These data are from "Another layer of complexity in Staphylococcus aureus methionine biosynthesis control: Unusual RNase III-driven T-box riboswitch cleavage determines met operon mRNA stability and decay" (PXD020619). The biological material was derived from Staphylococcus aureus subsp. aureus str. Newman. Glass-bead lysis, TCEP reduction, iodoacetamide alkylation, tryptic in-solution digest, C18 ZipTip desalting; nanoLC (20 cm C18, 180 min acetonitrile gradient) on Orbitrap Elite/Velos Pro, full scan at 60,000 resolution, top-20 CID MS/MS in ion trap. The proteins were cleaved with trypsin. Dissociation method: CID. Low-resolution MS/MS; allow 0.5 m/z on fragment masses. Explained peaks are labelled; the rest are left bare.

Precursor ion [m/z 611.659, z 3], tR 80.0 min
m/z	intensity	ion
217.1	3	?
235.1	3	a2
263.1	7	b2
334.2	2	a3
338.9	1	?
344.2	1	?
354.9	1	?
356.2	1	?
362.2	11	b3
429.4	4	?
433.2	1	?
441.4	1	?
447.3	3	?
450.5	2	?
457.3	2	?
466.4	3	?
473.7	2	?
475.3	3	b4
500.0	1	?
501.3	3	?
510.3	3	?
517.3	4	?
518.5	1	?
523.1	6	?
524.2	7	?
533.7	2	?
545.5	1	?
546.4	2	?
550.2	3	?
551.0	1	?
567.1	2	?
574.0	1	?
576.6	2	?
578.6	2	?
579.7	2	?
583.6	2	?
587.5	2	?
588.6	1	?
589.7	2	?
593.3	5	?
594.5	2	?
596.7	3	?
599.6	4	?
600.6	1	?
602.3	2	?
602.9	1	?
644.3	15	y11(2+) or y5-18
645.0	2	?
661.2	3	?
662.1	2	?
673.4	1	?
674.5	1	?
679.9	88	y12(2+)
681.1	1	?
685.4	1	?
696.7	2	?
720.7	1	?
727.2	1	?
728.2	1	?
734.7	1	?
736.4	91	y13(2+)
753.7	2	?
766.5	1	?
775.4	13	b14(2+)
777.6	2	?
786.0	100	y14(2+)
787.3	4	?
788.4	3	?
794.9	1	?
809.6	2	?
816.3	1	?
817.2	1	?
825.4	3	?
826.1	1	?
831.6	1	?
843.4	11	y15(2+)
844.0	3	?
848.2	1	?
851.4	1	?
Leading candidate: FDVIANQVGINPDR[+10.0083]EK[+8.0142]
Probability: 0.99
Intensity explained: 71%
Bond coverage: 5 of 15
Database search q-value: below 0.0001
Source protein: Amino acid ABC transporter, amino acid-binding protein (NWMN_2313, A0A0H3KAB2)
Residues: 93-108
Species: Staphylococcus aureus
Order taken from the database: A5-R14, E15-K16